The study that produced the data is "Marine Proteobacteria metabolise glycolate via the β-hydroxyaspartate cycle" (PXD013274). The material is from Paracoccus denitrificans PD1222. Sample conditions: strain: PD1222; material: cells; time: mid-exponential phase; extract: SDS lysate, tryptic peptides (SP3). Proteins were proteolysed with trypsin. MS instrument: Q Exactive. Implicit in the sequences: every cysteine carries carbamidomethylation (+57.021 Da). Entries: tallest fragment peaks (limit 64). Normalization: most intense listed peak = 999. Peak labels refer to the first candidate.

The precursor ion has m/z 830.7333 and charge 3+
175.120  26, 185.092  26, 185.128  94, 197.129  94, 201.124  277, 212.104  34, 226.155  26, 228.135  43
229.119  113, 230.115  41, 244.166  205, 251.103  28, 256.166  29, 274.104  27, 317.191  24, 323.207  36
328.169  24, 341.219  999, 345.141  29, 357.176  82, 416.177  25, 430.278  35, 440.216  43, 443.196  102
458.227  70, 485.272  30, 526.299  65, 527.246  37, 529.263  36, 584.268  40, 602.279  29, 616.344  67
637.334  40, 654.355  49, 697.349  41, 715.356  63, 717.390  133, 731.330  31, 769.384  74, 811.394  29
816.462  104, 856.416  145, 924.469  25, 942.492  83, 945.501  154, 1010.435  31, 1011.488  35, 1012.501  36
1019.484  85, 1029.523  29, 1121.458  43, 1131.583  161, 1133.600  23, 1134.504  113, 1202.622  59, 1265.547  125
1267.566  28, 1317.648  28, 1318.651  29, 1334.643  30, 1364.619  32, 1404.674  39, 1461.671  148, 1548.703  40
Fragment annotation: int(SP) = 185.092; int(PV) = 197.129; a2+ = 201.124; int(QT-H2O) = 212.104; y2-H2O+ = 226.155; int(LN) = 228.135; b2+ = 229.119; int(QT) = 230.115; y2+ = 244.166; int(YS) = 251.103; y3-H2O+ = 323.207; int(PVM) = 328.169; y3+ = 341.219; b3+ = 357.176; b4-H2O+ = 440.216; int(PVMD) = 443.196; b4+ = 458.227; y5+ = 526.299; b5-H2O+ = 527.246; b6-H2O+ = 584.268; b6+ = 602.279; y6-NH3+ = 637.334; y6+ = 654.355; b7-H2O+ = 697.349; y7+ = 769.384; b8-H2O+ = 811.394; y8+ = 856.416; b9+ = 942.492; b10-NH3+ = 1012.501; y9+ = 1019.484; b10+ = 1029.523; y10+ = 1134.504; y11+ = 1265.547; y12+ = 1364.619; y13+ = 1461.671; y14+ = 1548.703
Proposed peptide: DIQTSGLNLSPVMDYSDQGQPPK
Match probability: 99%
PTMs: none
Formula: C106H168N28O39S
Theoretical neutral mass: 2489.1744 Da
Cleavages seen: 16 of 22
Source protein: DUF541 domain-containing protein (Pden_1932, A1B3D1)
Location: 106-128
Species: Paracoccus denitrificans
Residues whose order the peaks leave open: D1-I2, S5-G6, L7-L9, G19-Q20, P22-K23
Probably mixed in: ALASDAWEVTGELAAR, charge 2, m/z 830.42; its peaks: y1+ = 175.120; b2+ = 185.128; b3+ = 256.166; y3+ = 317.191; y4+ = 430.278; b6+ = 529.263; y6+ = 616.344; y7+ = 717.390; y8+ = 816.462; y9+ = 945.501; y10+ = 1131.583; y11+ = 1202.622; y12+ = 1317.648; y13+ = 1404.674